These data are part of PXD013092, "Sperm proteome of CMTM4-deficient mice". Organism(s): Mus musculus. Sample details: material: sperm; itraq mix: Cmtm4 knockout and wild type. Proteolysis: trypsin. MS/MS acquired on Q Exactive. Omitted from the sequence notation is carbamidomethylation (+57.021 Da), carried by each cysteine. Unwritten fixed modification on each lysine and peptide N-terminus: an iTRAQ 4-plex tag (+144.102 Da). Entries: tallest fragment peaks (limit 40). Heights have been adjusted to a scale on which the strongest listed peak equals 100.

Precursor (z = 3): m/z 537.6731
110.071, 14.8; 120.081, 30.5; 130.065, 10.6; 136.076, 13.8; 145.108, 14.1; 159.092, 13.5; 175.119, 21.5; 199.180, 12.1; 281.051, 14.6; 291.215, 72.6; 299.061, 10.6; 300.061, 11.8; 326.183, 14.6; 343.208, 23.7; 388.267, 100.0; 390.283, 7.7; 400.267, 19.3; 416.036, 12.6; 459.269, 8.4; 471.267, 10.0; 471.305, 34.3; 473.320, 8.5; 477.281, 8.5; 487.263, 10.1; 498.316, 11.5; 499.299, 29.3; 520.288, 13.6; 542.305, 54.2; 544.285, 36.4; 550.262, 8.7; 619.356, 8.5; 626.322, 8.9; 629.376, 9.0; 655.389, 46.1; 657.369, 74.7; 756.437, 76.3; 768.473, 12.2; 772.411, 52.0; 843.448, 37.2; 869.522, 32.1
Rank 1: DNIGLVLLLQPK
Estimated confidence: 0.99
Other possibilities: none close
Modified residues: only the fixed ones; Monoisotopic mass: 1610.0011 Da; Bond coverage: 7 of 11; Precursor neutral mass: 1609.997 Da
Explained peaks:
388.27: y2
756.44: b6
657.37: b5
291.22: y1
544.29: b4
869.52: b7
499.30: y3-NH3
145.11: cleaved tag
498.32: y3-H2O
487.26: b3
629.38: a5
459.27: a3